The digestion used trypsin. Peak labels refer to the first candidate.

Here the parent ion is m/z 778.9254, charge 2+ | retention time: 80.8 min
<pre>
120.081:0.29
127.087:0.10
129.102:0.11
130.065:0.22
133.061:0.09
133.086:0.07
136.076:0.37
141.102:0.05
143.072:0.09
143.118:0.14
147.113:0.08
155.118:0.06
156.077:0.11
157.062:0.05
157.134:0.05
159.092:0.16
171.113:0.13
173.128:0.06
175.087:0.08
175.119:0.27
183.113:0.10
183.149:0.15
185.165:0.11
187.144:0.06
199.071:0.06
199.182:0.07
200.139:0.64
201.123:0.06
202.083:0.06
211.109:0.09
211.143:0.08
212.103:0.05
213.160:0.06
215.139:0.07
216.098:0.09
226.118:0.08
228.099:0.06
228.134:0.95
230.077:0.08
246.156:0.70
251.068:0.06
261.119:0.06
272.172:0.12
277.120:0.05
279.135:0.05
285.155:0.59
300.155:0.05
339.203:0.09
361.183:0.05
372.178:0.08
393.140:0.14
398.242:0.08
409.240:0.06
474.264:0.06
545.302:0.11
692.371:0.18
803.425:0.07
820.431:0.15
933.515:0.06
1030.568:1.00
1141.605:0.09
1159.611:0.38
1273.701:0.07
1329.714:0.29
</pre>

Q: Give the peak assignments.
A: y1 175.119, y2 246.156, y3 361.183, y4 474.264, y5 545.302, y6 692.371, y7 820.431, y8 933.515, y9 1030.568, y10 1159.611, y12 1329.714, b2 228.134, b3 285.155, b4 398.242, y10-18 1141.605, b2-17 211.109, a2 200.139, LG-28 internal 143.118, LG internal 171.113, PI-28 internal 183.149, PI internal 211.143, GIE internal 300.155, PIQ internal 339.203, Imm-F 120.081

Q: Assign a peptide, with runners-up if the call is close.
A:
1) NLGIEPIQFALDAR | 99%

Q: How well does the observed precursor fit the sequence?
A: The theoretical m/z is 778.9252, which gives an error of +0.3 ppm.

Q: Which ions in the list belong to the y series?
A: y1, y2, y3, y4, y5, y6, y7, y8, y9, y10 and y12.